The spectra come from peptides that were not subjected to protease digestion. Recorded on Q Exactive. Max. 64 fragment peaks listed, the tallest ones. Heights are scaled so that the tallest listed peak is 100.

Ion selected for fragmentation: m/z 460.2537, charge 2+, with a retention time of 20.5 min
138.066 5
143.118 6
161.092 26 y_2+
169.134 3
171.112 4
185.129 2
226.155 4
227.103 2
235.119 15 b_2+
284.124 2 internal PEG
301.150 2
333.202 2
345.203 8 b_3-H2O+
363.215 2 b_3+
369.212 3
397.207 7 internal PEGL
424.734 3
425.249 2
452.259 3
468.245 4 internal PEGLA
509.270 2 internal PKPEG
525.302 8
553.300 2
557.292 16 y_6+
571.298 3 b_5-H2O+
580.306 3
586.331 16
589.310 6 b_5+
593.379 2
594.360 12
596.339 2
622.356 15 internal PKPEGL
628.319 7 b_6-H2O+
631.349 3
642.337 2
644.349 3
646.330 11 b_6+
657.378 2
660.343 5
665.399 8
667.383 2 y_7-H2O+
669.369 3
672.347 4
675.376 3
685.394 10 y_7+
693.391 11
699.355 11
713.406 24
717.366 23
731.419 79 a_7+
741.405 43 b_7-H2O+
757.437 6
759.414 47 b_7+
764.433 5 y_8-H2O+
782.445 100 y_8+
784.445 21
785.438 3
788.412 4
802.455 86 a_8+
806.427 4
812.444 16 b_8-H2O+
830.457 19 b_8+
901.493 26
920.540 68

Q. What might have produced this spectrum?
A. HPKPEGLAA
Certainty: 99%